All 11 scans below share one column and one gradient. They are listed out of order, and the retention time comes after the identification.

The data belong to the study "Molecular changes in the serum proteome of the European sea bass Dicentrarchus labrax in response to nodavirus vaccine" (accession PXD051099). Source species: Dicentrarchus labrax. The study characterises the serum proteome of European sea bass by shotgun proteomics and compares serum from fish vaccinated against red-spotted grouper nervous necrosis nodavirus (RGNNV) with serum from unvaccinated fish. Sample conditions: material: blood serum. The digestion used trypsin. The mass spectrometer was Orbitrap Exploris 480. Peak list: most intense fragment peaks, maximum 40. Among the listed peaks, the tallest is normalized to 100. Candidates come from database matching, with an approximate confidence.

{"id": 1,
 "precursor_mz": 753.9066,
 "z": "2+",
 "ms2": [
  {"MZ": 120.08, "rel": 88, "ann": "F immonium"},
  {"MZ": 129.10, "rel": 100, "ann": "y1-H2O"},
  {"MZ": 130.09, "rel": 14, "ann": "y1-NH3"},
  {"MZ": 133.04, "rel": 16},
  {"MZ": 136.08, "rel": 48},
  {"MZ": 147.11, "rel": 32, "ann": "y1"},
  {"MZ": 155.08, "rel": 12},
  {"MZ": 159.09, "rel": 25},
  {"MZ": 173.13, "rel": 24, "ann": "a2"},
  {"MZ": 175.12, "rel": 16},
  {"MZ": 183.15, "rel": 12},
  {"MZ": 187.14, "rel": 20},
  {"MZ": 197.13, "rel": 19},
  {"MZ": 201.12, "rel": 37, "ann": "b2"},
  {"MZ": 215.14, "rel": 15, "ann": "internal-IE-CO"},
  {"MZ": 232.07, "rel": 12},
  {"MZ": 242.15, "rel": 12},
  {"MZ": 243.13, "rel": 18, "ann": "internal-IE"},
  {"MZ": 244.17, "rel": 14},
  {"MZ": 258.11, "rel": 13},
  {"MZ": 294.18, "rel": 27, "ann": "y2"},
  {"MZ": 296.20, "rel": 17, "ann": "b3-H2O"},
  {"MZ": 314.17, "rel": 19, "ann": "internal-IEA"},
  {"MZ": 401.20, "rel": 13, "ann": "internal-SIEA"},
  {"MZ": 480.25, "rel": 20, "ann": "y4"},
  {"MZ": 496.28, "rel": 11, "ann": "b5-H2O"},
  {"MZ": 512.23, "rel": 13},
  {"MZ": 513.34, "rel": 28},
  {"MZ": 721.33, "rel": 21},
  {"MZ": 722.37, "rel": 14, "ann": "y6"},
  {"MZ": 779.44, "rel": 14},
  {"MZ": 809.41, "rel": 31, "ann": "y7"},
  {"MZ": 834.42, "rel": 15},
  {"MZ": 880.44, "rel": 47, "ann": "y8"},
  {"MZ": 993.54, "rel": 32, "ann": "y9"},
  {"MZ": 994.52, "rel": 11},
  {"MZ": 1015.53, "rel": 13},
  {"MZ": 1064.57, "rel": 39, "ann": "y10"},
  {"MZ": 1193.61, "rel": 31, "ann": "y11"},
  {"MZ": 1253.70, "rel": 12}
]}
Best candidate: LSIEALASLEGEFK
Conf.: 99%
Other contenders: n/a
RT: 93.6 min

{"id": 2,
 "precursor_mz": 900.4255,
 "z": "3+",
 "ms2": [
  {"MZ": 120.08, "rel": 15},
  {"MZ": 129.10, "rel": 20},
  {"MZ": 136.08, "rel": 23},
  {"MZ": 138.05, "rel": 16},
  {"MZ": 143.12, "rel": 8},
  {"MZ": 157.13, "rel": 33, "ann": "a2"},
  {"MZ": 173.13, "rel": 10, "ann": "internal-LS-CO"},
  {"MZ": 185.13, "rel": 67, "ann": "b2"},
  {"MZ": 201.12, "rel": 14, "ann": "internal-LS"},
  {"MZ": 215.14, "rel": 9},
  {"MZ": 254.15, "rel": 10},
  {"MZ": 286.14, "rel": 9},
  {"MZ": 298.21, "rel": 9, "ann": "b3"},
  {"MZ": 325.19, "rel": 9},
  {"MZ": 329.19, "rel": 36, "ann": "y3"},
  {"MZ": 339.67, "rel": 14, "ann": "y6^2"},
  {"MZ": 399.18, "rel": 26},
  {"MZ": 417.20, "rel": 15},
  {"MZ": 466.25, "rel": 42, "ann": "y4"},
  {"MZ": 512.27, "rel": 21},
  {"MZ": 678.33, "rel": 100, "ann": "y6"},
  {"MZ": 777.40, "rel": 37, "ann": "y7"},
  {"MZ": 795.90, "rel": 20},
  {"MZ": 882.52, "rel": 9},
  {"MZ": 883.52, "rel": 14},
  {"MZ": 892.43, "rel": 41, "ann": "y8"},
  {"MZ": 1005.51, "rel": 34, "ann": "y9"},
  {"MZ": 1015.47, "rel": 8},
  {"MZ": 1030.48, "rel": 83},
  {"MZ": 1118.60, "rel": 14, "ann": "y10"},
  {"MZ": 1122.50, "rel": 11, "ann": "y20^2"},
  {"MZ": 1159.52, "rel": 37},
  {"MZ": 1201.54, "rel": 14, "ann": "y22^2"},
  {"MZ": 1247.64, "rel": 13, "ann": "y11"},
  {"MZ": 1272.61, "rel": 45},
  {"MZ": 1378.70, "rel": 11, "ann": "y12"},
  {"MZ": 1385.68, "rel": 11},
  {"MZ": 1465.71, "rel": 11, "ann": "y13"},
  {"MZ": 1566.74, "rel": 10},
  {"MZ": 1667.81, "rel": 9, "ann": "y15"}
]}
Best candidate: IALSADNSEMTTSMEILDVPDHPGR
Conf.: 99%
Other contenders: n/a
RT: 80.2 min

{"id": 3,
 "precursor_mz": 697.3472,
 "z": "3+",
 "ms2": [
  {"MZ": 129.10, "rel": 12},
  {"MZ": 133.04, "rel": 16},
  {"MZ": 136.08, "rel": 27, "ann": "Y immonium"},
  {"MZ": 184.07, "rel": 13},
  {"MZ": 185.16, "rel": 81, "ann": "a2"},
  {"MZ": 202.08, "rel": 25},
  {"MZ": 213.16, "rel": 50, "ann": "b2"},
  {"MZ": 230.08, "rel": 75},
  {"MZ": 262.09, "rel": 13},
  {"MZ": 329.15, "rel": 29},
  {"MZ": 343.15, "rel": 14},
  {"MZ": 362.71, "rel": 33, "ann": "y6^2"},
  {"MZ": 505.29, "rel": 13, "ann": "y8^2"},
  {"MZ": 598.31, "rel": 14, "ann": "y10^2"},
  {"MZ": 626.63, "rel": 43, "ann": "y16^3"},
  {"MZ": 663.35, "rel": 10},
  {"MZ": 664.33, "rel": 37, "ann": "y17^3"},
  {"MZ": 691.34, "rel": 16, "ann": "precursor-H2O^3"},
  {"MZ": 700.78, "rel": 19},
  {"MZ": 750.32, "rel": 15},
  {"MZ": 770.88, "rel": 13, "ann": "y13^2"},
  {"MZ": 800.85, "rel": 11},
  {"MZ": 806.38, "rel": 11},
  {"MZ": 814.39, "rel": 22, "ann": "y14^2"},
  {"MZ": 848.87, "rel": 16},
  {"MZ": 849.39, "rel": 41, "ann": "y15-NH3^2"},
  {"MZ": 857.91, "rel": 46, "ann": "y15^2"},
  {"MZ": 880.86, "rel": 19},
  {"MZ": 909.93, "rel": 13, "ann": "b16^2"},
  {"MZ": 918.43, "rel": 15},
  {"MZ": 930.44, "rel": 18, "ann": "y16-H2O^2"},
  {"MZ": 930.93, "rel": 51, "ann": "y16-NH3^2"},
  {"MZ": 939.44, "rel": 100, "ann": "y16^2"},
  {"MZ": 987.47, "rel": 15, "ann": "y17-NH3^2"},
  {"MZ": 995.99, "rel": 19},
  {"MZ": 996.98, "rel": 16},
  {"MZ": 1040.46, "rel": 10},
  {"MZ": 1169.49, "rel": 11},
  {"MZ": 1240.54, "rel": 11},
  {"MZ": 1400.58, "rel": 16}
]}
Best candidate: VLYSSSEEGEREQRPAPR
Conf.: 99%
Other contenders: n/a
RT: 21.1 min

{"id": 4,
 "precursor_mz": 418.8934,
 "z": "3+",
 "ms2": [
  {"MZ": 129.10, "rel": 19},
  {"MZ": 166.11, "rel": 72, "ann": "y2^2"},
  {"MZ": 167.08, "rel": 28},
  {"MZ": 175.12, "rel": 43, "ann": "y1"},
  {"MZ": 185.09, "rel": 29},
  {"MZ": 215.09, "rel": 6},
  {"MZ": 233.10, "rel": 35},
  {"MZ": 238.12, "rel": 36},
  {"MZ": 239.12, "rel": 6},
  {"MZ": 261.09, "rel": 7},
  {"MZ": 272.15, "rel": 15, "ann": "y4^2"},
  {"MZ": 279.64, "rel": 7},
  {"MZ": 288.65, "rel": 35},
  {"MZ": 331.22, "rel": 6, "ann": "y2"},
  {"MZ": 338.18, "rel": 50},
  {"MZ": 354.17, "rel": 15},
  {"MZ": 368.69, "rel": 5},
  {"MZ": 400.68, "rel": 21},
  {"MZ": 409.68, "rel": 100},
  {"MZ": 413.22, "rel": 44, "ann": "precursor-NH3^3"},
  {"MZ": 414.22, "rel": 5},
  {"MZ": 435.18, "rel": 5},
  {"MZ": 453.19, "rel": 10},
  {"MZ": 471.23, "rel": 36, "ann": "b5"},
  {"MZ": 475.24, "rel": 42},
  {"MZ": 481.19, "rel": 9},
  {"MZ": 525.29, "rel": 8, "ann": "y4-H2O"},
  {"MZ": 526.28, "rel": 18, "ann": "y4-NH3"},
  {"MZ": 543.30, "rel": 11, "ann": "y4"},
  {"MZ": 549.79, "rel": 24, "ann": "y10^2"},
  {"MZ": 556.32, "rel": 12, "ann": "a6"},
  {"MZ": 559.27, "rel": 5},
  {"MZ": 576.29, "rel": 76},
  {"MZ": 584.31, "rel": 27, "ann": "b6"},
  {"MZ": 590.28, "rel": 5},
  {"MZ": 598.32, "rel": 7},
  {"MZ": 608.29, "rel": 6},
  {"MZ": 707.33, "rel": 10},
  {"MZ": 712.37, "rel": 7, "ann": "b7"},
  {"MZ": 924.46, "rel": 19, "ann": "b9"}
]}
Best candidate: RGEAGLQPDRR
Conf.: 99%
Other contenders: n/a
RT: 14.1 min

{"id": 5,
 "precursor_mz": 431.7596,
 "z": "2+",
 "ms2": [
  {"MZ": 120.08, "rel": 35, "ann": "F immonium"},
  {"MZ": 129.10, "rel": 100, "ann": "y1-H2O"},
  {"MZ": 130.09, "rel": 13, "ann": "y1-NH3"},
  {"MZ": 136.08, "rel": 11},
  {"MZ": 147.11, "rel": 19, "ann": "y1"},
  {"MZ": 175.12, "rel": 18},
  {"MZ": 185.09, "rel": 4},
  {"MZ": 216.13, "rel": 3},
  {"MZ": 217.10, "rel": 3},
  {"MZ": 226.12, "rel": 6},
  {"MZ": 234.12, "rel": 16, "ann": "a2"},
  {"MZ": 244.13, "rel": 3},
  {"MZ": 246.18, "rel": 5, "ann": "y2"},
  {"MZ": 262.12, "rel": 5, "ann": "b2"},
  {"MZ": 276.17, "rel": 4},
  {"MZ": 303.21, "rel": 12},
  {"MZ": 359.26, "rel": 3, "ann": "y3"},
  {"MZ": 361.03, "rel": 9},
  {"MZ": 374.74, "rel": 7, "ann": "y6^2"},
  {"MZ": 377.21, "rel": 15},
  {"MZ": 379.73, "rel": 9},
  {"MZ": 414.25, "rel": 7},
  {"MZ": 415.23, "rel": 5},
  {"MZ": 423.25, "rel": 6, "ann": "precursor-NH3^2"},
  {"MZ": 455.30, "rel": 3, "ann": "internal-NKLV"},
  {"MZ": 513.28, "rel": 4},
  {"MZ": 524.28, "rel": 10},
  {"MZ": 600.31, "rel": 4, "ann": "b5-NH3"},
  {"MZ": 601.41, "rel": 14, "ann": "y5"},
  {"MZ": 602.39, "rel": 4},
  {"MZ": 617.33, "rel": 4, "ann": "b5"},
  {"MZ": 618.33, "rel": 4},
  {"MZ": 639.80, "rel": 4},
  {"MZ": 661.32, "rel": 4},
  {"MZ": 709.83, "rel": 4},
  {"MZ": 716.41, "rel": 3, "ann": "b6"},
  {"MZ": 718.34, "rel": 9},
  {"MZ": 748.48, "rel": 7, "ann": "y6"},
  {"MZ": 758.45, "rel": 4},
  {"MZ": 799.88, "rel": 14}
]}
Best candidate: NFNKLVK
Conf.: 99%
Other contenders: n/a
RT: 21.3 min

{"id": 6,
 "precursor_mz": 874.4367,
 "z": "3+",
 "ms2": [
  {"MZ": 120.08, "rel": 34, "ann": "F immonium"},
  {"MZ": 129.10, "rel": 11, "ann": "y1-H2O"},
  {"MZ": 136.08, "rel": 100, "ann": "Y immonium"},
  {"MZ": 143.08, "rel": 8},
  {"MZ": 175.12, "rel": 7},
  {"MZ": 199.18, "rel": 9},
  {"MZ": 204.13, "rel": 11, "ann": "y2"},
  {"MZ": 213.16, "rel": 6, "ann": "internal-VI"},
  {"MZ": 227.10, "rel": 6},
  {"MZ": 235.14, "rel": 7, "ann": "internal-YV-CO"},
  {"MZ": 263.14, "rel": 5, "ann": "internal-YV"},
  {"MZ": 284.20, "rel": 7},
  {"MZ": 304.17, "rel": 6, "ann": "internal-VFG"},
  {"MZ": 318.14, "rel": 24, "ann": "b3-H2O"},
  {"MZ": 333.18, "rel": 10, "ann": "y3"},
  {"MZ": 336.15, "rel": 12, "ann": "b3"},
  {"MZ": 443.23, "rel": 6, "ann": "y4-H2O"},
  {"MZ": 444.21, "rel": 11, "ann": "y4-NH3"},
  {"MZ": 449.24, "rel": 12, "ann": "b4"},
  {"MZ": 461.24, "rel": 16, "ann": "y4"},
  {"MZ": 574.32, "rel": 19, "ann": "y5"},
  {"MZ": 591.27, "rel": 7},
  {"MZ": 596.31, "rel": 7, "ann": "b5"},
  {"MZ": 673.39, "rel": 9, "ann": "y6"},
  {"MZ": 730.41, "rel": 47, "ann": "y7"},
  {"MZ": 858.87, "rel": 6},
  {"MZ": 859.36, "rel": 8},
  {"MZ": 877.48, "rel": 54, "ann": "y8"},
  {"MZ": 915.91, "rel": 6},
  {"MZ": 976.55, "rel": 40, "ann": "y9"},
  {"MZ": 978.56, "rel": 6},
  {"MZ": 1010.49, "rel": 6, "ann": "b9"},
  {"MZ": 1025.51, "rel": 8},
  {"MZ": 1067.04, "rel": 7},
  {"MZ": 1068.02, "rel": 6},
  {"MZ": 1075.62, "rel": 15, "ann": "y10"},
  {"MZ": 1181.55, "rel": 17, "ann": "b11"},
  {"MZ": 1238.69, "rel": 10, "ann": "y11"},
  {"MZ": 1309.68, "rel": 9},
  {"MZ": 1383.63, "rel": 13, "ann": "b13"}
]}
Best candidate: ATYLFGEEVNGMAYVVFGVIQEGK
Conf.: 99%
Other contenders: n/a
RT: 99.6 min

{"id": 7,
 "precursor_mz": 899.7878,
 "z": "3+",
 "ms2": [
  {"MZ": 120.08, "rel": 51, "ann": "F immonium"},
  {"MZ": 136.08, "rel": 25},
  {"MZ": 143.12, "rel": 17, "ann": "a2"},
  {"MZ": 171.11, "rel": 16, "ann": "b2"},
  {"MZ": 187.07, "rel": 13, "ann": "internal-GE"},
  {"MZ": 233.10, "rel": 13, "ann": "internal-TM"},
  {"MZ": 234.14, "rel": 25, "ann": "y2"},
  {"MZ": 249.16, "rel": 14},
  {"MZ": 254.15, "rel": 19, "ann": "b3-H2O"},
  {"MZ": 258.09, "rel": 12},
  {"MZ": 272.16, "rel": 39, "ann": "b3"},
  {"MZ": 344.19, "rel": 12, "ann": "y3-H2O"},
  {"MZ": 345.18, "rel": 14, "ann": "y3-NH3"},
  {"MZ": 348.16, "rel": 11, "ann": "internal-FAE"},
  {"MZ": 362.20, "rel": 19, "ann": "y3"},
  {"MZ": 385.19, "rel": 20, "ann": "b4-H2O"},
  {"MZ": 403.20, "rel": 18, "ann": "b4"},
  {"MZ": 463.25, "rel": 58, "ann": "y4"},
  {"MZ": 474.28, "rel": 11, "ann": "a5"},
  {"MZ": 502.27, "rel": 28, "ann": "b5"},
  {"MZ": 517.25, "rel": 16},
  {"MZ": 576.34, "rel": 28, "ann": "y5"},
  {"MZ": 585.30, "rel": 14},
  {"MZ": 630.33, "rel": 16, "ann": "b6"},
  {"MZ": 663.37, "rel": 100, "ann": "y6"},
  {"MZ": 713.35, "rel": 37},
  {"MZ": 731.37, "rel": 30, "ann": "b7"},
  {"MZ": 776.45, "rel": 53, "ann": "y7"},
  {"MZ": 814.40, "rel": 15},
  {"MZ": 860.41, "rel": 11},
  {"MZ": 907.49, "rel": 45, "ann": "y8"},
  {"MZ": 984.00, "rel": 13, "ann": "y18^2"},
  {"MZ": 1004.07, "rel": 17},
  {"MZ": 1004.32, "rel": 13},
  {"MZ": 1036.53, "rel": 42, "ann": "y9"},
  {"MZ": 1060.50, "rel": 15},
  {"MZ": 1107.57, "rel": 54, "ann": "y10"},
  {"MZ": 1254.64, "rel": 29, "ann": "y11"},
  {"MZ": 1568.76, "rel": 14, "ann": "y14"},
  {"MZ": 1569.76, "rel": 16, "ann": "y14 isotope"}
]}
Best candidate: GITMVQTPSTLGEQFAEMISLTQSK
Conf.: 99%
Other contenders: n/a
RT: 99.2 min

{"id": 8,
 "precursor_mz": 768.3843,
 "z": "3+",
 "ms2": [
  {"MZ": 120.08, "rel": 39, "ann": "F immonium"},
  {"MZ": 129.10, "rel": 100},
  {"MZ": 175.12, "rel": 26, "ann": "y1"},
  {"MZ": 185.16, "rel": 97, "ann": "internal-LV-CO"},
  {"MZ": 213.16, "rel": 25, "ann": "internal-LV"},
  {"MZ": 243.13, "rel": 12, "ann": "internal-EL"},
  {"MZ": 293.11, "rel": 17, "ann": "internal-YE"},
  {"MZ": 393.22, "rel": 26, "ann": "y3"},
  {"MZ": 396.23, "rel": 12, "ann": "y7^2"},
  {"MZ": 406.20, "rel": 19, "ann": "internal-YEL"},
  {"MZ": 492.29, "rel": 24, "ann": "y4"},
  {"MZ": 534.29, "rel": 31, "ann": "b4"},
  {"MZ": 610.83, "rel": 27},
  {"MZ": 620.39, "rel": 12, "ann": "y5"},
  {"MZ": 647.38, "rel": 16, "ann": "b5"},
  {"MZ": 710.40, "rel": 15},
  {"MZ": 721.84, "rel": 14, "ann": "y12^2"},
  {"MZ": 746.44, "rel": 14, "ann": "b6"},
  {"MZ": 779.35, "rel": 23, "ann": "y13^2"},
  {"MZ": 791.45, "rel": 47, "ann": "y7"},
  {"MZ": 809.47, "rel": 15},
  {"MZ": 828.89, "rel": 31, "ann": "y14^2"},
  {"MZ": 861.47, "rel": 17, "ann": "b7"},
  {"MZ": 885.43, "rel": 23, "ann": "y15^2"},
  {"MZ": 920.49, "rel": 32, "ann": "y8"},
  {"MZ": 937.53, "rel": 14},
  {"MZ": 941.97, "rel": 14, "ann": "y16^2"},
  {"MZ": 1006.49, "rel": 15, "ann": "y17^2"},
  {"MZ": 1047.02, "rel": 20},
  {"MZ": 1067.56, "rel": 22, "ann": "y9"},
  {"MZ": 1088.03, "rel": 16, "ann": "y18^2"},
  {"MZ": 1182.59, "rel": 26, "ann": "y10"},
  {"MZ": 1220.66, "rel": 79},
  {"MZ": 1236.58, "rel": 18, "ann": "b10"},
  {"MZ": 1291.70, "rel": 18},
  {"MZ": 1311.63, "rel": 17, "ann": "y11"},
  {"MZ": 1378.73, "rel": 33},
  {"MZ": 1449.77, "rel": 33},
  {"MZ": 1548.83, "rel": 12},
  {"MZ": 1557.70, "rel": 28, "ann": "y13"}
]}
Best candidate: KYELLVDMEDFEGNKVFAR
Conf.: 99%
Other contenders: n/a
RT: 79.8 min

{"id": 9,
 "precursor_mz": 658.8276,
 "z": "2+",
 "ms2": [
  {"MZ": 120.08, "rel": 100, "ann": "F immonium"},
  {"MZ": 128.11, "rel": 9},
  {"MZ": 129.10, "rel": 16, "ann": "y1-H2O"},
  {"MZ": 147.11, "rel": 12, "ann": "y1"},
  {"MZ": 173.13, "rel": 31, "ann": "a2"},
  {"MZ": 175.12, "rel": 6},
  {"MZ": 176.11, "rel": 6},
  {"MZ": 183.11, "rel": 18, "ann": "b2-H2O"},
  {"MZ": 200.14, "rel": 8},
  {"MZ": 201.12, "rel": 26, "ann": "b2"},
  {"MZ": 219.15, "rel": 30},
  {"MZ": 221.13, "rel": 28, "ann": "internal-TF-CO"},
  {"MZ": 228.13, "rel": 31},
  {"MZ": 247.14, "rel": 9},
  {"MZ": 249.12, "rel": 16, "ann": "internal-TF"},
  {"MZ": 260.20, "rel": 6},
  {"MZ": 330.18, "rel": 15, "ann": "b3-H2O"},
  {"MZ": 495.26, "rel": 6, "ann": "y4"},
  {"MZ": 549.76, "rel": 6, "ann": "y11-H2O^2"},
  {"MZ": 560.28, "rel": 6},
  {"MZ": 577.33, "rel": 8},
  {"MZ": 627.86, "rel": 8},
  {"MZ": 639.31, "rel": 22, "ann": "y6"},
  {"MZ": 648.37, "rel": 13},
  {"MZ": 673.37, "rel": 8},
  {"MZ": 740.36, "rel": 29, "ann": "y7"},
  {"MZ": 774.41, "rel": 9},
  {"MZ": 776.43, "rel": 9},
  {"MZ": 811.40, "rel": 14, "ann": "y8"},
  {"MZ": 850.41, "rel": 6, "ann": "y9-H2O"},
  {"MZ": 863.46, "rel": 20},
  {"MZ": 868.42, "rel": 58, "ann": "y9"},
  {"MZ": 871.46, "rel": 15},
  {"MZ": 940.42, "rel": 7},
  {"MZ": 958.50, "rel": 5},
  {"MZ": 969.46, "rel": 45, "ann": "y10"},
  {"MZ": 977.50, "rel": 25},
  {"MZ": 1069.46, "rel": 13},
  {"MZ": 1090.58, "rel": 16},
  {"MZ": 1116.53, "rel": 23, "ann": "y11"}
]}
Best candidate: VTFTGATGSSNFK
Conf.: 99%
Other contenders: n/a
Another precursor seems to contribute: INLNSQATSTLR, charge 2, m/z 659.36; its peaks: y1 175.12, b2 228.13, y5 577.33, y6 648.37, y7 776.43, y8 863.46, y9 977.50, y10 1090.58
RT: 38.8 min

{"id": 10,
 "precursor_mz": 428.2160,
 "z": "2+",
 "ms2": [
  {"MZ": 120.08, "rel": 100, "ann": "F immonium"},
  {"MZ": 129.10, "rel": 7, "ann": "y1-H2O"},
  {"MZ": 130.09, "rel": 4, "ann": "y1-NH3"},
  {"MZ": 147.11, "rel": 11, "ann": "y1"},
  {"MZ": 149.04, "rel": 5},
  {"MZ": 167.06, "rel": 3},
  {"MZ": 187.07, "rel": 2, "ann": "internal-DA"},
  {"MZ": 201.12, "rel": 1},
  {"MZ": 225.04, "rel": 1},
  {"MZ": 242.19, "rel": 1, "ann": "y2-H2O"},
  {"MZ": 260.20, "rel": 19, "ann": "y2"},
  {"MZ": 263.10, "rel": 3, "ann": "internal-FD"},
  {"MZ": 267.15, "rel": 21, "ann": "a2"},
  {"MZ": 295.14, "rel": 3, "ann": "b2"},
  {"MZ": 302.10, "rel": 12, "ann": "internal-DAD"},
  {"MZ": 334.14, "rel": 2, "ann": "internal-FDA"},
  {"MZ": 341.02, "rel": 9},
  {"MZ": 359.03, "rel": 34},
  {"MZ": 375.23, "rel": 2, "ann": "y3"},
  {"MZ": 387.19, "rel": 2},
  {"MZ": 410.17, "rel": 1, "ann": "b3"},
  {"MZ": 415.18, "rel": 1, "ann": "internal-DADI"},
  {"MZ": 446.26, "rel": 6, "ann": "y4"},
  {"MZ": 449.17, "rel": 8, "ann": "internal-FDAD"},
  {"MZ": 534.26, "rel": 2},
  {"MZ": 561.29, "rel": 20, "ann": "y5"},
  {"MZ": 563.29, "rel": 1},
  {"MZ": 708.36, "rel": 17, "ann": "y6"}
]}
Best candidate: FFDADIK
Conf.: 99%
Other contenders: n/a
RT: 47.4 min

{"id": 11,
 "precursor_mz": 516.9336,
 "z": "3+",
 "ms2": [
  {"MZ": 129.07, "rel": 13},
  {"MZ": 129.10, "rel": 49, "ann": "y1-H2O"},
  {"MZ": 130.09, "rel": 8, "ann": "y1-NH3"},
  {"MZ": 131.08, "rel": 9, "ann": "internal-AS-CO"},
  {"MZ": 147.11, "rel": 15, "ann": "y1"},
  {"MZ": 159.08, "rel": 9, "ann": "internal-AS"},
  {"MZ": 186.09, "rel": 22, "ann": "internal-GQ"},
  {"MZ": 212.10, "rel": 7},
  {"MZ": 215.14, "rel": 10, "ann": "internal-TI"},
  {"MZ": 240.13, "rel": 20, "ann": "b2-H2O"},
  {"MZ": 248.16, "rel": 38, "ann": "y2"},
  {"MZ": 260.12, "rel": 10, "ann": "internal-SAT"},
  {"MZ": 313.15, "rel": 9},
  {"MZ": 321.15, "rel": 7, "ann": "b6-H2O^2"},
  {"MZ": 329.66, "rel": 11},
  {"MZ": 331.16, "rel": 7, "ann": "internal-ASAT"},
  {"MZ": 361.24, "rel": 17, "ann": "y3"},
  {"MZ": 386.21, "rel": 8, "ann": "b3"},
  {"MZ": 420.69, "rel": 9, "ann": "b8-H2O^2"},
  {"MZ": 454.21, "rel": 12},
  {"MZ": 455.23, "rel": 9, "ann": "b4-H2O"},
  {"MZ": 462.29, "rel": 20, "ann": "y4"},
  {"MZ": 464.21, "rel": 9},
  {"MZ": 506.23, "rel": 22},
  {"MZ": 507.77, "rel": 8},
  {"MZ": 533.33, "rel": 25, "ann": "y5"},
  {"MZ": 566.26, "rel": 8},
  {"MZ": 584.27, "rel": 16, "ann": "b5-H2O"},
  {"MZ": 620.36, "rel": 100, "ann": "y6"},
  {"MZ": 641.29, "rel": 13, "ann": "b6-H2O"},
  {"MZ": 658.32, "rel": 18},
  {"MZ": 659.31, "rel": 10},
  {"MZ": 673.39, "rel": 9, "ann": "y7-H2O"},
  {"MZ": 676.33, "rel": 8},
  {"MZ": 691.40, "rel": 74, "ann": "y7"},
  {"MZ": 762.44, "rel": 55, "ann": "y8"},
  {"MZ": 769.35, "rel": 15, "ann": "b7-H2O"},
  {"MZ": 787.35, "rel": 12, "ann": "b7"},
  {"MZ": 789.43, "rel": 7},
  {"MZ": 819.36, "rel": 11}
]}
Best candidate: EKQSEGQAASATITK
Conf.: 99%
Other contenders: n/a
RT: 16.6 min